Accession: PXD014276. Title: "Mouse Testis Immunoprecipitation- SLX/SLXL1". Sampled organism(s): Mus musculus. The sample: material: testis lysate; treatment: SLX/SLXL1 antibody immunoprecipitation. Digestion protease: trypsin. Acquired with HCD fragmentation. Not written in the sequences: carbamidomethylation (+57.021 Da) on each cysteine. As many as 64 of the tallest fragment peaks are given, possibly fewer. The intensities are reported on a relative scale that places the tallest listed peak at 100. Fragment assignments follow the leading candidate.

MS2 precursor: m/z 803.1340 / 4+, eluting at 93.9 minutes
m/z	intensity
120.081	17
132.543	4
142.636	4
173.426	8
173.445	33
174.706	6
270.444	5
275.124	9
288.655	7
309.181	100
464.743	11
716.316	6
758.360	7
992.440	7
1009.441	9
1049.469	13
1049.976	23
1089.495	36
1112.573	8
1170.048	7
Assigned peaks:
ion	m/z
b(2)	275.124
b(9)++	464.743
y(8)	992.440
y(18)++	1049.469
y(18)++ M+1	1049.976
y(9)	1089.495
y(21)++	1170.048
Proposed peptide: HHGINQALGALPDKGDLMHDPAMDEELER - highly likely
Calculated monoisotopic mass: 3208.5030 Da; Precursor error: +1.2 ppm; Matched intensity: 33%; Protein's organism: Mus musculus; Residues whose order the peaks leave open: G3-L8, A10-L11, P12-D20, A22-R29